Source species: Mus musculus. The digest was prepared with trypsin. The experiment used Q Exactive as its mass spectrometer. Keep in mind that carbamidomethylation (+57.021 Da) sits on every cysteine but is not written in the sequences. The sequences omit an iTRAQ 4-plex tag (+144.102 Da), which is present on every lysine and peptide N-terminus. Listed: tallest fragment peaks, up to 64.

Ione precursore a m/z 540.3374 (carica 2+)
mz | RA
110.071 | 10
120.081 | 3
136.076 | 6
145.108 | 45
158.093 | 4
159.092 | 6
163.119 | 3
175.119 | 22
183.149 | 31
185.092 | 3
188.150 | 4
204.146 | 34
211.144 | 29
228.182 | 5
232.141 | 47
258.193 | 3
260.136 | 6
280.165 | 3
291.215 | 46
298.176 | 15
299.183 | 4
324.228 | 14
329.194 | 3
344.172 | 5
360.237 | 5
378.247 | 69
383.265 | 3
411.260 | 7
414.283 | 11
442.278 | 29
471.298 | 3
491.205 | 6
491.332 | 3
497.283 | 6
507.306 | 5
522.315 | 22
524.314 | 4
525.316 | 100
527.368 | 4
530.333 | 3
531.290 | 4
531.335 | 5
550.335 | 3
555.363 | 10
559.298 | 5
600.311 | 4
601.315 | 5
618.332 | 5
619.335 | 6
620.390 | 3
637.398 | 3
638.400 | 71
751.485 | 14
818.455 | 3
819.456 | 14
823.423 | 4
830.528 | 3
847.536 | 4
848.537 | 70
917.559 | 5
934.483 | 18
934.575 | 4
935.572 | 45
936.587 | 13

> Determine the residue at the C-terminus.
It is lysine (K).

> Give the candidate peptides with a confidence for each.
  SPIIFSK - firm

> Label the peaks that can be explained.
mz,ion
120.081,Imm-F
145.108,whole tag
183.149,int(PI-CO)
204.146,a1
211.144,int(PI)
232.141,b1
291.215,y1
324.228,int(PII)
329.194,b2
360.237,y2-H2O
378.247,y2
414.283,a3
442.278,b3
471.298,int(PIIF)
507.306,y3-H2O
525.316,y3
527.368,a4
531.335,p-H2O^2
555.363,b4
620.390,y4-H2O
638.400,y4
751.485,y5
830.528,y6-H2O
848.537,y6

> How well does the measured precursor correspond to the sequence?
Theoretical m/z 540.3388; mass error -2.6 ppm.

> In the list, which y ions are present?
y1, y2, y3, y4, y5 and y6.

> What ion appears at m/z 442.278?
The ion observed at m/z 442.278 is b3. It represents the first 3 residues (SPI), charge 1+.